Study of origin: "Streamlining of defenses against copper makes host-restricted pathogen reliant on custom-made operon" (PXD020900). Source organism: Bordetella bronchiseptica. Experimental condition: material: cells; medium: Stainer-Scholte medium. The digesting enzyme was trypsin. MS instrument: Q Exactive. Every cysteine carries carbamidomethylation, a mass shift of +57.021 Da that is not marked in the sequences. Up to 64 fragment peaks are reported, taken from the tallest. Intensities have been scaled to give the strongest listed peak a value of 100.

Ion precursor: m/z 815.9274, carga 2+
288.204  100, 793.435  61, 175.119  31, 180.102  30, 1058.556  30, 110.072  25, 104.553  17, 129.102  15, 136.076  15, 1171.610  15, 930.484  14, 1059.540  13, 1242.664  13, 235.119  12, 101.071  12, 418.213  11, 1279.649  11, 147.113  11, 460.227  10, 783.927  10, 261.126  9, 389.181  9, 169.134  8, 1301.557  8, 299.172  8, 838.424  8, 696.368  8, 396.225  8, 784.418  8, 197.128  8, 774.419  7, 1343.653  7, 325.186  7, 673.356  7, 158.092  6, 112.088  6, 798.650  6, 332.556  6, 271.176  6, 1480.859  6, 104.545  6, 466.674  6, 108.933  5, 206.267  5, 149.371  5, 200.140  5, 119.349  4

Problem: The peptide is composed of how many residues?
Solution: Peptide length = 15 residues.

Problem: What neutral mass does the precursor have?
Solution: Neutral mass: 1629.840 Da; formula: (m/z − 1.00728) × 2.

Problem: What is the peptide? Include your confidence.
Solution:
  LM(ox)QALGAHPHVGDIR (confident)

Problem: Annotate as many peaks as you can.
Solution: 288.204 is y2; 793.435 is y7; 175.119 is y1; 1058.556 is y10; 110.072 is immonium H; 1171.610 is b11; 930.484 is y8; 1242.664 is y12; 235.119 is HP internal; 101.071 is immonium Q; 1279.649 is b13-64; 460.227 is b4; 783.927 is prec-64^2; 261.126 is b2; 389.181 is b3; 838.424 is b8; 696.368 is y6; 396.225 is b4-64; 197.128 is b2-64; 1343.653 is b13; 325.186 is b3-64; 158.092 is y1-17; 112.088 is immonium R-17; 271.176 is y2-17

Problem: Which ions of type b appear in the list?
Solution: b2, b3, b4, b8, b11 and b13.

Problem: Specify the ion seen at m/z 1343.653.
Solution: m/z 1343.653: b13, the first 13 residues (LMQALGAHPHVGD), charge 1+.